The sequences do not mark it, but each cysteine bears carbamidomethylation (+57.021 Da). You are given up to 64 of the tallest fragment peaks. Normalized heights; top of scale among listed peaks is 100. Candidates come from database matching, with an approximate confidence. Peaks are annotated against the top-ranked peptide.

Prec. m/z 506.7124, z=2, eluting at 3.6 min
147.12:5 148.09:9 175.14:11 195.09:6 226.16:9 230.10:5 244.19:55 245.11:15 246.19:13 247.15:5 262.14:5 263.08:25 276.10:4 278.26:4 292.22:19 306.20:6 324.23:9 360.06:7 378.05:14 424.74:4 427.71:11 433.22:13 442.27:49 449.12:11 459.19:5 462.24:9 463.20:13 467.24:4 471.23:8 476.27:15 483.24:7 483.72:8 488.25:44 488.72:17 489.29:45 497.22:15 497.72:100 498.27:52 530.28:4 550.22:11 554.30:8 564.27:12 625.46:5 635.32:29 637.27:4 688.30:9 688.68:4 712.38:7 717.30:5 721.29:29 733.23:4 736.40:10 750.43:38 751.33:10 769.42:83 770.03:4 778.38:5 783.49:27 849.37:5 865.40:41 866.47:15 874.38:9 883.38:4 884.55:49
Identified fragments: 148.09 = y1 +E | 263.08 = y2 +D | 378.05 = y3 +D | 449.12 = y4 +A | 550.22 = y5 +T | 721.29 = y7 +GN | 849.37 = y8 +K | 292.22 = b2 +YK | 463.20 = b4 +GN | 564.27 = b5 +T | 635.32 = b6 +A | 750.43 = b7 +D | 865.40 = b8 +D | 433.22 = b8^2+ | 360.06 = y3-H2O | 733.23 = b7-NH3 | 497.72 = parent-H2O^2+ | 751.33 = b7 isotope | 866.47 = b8 isotope
First choice: YKGNTADDE
Conf.: 0.99
Alternatives: none close
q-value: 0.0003
Source protein: Elongation factor G, mitochondrial (AB1Y20_018952, A0AB34JSS2)
Protein positions: 731-739
Measured neutral mass: 1011.410 Da
Stretches of unproven order: G3-N4

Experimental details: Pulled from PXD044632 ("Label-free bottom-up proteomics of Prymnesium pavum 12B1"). Taxon: Prymnesium parvum. Recorded for this sample: strain: 12B1; material: lyophilized cell pellet; extract: tryptic peptides (urea/SDS lysate). For digestion, trypsin was used. The mass spectrometer used was Orbitrap Fusion, with CID as the fragmentation method. Fragment masses are of low resolution, good to about 0.5 m/z.